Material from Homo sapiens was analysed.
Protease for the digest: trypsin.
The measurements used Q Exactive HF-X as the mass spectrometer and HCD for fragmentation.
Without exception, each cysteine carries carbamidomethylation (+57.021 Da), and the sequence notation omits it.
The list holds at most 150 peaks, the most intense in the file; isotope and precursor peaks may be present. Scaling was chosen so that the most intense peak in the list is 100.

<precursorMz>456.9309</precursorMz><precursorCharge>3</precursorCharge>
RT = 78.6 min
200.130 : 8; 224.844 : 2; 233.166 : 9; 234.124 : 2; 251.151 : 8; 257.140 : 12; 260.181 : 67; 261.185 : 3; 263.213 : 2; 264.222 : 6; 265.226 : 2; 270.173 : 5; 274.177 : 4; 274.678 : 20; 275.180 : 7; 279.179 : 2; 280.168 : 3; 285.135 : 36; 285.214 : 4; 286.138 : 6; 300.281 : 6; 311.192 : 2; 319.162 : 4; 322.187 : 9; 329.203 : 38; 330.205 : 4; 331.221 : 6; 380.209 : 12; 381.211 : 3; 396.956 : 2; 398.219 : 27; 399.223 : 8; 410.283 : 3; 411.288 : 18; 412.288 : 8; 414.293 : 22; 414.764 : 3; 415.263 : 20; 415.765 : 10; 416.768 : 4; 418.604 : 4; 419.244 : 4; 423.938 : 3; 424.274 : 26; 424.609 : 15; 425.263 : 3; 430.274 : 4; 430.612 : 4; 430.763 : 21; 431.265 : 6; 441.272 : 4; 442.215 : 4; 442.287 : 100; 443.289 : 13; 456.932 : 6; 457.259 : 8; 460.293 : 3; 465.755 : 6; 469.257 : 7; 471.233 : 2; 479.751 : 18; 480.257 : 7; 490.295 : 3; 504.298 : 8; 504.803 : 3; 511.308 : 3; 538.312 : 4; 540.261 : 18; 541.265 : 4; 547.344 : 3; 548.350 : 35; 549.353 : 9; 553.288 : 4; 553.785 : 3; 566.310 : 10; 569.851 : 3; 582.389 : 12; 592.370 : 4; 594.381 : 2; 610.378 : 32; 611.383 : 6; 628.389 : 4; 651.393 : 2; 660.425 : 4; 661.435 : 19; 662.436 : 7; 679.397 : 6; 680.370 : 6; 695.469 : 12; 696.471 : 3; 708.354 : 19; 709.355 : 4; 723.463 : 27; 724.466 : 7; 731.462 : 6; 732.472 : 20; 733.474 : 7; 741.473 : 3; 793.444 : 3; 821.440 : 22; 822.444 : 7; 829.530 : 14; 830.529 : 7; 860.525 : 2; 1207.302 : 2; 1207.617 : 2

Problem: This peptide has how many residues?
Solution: It has 11 residues.

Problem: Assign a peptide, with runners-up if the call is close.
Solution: R(+6)PS(ph)LPALHFIK(+4) (very high, 99%)

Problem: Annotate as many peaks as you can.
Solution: 442.287 b4-H3PO4+ | 260.181 b2+ | 329.203 b3-H3PO4+ | 285.135 internal HF | 548.350 y4+ | 610.378 b6-H3PO4+ | 398.219 internal LHF | 723.463 b7-H3PO4+ | 424.274 precursor-H3PO4+++ | 821.440 b7+ | 430.763 b8-H3PO4++ | 415.263 y7++ | 274.678 y4++ | 732.472 y6+ | 661.435 y5+ | 708.354 b6+ | 411.288 y3+ | 479.751 b8++ | 540.261 b4+ | 424.609 precursor-H3PO4+++ isotope | 829.530 y7+ | 443.289 b4-H3PO4+ isotope | 257.140 internal HF-CO | 415.765 y7++ isotope | 566.310 internal PALHF | 322.187 internal ALH | 549.353 y4+ isotope | 504.298 b9-H3PO4++ | 251.151 internal LH | 399.223 internal LHF isotope | 412.288 y3+ isotope | 480.257 b8++ isotope | 724.466 b7-H3PO4+ isotope | 822.444 b7+ isotope | 469.257 internal ALHF | 733.474 y6+ isotope | 662.436 y5+ isotope | 830.529 y7+ isotope | 275.180 y4++ isotope | 456.932 precursor+++ | 264.222 y2+ | 611.383 b6-H3PO4+ isotope | 431.265 b8-H3PO4++ isotope | 331.221 y5++ | 679.397 internal PALHFI | 286.138 internal HF isotope | 270.173 b5-H3PO4++ | 419.244 internal PALH | 709.355 b6+ isotope | 541.265 b4+ isotope | 319.162 b5++ | 330.205 b3-H3PO4+ isotope | 553.288 b9++ | 793.444 a7+ | 504.803 b9-H3PO4++ isotope | 261.185 b2+ isotope | 553.785 b9++ isotope | 265.226 y2+ isotope | 860.525 b8-H3PO4+ | 471.233 b8-NH3++

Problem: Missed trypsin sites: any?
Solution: The peptide contains none.

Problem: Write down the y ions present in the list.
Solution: y2, y3, y4, y5, y6 and y7.